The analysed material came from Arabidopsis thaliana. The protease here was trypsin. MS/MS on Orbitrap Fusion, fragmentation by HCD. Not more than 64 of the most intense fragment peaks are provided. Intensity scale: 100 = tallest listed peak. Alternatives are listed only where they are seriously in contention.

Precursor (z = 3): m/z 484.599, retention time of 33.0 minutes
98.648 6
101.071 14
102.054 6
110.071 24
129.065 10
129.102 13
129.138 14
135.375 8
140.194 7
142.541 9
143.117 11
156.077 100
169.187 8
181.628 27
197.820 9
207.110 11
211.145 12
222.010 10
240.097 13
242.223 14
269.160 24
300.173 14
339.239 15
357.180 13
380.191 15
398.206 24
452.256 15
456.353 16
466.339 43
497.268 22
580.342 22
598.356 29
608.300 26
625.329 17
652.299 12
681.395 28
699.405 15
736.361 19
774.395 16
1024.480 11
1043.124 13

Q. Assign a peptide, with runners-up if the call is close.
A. KPLTGTTQQVEIH (confidence 0.99)

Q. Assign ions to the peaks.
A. 101.071 Imm-Q | 102.054 Imm-E | 110.071 Imm-H | 156.077 y1 | 211.145 int. PL | 269.160 y2 | 339.239 b3 | 380.191 y3-H2O | 398.206 y3 | 497.268 y4 | 580.342 b6-H2O | 598.356 b6 | 608.300 y5-NH3 | 625.329 y5 | 681.395 b7-H2O | 699.405 b7 | 736.361 y6-NH3

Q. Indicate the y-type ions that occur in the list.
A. y1, y2, y3, y4 and y5.